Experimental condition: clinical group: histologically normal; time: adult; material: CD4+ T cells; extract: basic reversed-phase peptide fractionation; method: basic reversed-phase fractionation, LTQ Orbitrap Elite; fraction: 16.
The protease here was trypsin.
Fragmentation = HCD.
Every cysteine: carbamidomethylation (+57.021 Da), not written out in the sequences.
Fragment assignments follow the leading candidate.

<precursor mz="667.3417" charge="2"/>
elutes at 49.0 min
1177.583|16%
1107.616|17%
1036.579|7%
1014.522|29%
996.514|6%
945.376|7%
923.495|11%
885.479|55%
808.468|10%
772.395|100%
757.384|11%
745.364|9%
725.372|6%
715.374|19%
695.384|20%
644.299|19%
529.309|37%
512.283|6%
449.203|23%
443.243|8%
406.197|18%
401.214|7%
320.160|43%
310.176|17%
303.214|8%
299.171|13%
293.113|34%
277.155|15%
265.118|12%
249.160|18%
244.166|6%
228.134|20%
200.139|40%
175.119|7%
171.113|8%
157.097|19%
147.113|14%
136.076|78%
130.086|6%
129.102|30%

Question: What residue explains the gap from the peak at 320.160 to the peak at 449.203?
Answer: Observed difference: 129.043. Matching residue: glutamate (E). Residue mass: 129.043.

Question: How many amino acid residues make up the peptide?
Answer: Length: 11 residues.

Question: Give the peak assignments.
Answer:
147.113	y1 +K
303.214	y2 +R
529.309	y4 +PE
715.374	y6 +GE
772.395	y7 +G
885.479	y8 +L
443.243	y8^2
1014.522	y9 +E
1177.583	y10 +Y
157.097	b1 +(carb)-L
320.160	b2 +Y
449.203	b3 +E
130.086	y1-17
512.283	y4-17
996.514	y9-18
129.102	a1
171.113	int. LG
228.134	int. LGG
265.118	int. YE-28
293.113	int. YE
406.197	int. YEL
136.076	imm. Y

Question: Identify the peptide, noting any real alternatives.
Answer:
1. (carb)-LYELGGEPERK | almost certain

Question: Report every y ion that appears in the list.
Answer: y1, y2, y4, y6, y7, y8, y9 and y10.

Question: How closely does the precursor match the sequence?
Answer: Against the calculated m/z of 667.3410, the error is +1.1 ppm.